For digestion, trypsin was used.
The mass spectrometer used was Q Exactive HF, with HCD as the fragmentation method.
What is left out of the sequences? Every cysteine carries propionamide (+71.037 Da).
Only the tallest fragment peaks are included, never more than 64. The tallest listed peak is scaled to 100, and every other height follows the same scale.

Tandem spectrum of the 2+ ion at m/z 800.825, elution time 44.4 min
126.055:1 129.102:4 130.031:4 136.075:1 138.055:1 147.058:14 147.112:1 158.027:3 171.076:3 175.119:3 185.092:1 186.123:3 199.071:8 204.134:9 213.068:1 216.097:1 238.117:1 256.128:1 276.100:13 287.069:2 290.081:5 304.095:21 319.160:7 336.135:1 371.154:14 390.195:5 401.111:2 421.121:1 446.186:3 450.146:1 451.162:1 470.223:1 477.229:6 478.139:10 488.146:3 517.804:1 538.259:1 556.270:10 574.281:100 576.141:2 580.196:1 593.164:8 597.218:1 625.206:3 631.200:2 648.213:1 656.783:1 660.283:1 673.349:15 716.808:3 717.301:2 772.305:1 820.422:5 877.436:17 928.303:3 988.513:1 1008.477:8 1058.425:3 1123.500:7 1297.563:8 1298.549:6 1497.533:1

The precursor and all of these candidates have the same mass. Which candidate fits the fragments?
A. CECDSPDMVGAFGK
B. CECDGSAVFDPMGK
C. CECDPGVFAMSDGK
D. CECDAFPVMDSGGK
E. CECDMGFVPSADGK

Candidate E: CECDMGFVPSADGK. Count the b and y ions that match: 8 for A, 8 for B, 9 for C, 8 for D and 16 for E.

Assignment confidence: 0.99
Fragment assignments: 129.102 y1-H2O; 147.058 a1; 147.112 y1; 185.092 internal PS; 186.123 y2-H2O; 204.134 y2; 238.117 internal PSA-H2O; 256.128 internal PSA; 276.100 a2; 290.081 internal CD; 304.095 b2; 319.160 y3; 336.135 internal MGF; 371.154 internal PSAD; 390.195 y4; 421.121 internal CDM; 450.146 a3; 451.162 internal DMGF; 477.229 y5; 478.139 b3; 556.270 y6-H2O; 574.281 y6; 593.164 b4; 673.349 y7; 820.422 y8; 877.436 y9; 928.303 b7; 1008.477 y10; 1123.500 y11; 1297.563 y12